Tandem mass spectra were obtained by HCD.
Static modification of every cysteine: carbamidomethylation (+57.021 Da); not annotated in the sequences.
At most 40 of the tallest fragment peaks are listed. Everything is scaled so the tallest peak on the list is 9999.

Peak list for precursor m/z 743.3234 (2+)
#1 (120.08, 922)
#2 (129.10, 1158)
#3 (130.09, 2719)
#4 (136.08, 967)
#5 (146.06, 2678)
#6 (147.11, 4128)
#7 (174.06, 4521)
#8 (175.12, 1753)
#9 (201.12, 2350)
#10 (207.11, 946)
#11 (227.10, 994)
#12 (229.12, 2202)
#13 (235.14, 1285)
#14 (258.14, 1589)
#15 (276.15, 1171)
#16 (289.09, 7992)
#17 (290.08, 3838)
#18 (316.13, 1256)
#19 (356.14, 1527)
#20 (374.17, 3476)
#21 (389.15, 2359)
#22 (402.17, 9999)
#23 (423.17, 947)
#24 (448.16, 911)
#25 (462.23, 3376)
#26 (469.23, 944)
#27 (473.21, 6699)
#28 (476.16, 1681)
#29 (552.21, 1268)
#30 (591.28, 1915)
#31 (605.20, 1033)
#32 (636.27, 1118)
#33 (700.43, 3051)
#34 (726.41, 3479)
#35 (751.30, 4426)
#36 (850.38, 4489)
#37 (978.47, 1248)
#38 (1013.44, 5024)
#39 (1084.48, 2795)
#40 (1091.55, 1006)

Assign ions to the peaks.
y1 = 147.11, y2 = 276.15, y3 = 462.23, y4 = 591.28, y5 = 751.30, y6 = 850.38, y7 = 1013.44, y8 = 1084.48, b1 = 174.06, b2 = 289.09, b3 = 402.17, b4 = 473.21, b5 = 636.27, y1-H2O = 129.10, y1-NH3 = 130.09, y2-H2O = 258.14, a1 = 146.06, a3 = 374.17, DL-CO internal = 201.12, DL internal = 229.12, CE internal = 290.08, EW internal = 316.13, VCE internal = 389.15, YVC internal = 423.17, CEW internal = 476.16, YVCE internal = 552.21, CEWE internal = 605.20, immonium Y = 136.08

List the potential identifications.
[+42.0106]-MDLAYVCEWEK
Est. probability: 0.99

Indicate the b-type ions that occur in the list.
b1, b2, b3, b4 and b5.

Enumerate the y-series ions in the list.
y1, y2, y3, y4, y5, y6, y7 and y8.